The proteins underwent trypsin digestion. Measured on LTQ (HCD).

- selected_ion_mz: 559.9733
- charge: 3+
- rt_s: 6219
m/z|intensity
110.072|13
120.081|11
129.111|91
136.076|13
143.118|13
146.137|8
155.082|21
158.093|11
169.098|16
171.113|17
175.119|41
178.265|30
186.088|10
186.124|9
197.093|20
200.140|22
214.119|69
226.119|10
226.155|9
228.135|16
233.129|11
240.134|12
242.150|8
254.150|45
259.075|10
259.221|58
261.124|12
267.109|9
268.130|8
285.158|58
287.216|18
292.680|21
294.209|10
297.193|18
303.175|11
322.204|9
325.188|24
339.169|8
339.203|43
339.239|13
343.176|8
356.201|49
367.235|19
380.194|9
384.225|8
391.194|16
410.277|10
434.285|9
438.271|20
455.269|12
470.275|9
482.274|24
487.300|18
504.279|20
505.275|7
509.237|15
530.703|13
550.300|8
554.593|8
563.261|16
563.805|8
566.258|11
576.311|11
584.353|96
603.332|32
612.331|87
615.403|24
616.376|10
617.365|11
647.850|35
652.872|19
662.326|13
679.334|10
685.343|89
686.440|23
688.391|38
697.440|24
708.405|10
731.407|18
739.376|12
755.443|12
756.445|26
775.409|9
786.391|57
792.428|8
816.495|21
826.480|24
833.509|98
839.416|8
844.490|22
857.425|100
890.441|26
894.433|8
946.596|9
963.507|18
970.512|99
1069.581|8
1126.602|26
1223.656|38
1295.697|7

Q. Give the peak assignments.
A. 175.119 is y1 +R; 685.343 is y5; 343.176 is y5++; 786.391 is y6 +T; 857.425 is y7 +A; 970.512 is y8 +I; 1069.581 is y9 +V; 1126.602 is y10 +G; 563.805 is y10++; 1223.656 is y11 +P; 612.331 is y11++; 647.850 is y12++ +A; 214.119 is b2 +VN; 285.158 is b3 +A; 384.225 is b4 +V; 708.405 is b8; 158.093 is y1-NH3; 839.416 is y7-H2O; 603.332 is y11-H2O++; 197.093 is b2-NH3; 268.130 is b3-NH3; 186.124 is a2; 226.119 is int. APG; 242.150 is int. AVA; 254.150 is int. PGV; 325.188 is int. VAPG; 339.203 is int. AVAP; 367.235 is int. PGVI; 438.271 is int. PGVIA; 110.072 is H immonium; 120.081 is F immonium

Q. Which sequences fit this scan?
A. VNAVAPGVIATPFHER (0.99)

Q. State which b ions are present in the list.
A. b2, b3, b4 and b8.

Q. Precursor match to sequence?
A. The expected m/z is 559.9739, making the error -1.1 ppm.

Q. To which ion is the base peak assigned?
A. At m/z 857.425 the ion is y7, which denotes the last 7 residues (ATPFHER), charge 1+.

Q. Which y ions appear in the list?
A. y1, y5, y6, y7, y8, y9, y10, y11 and y12.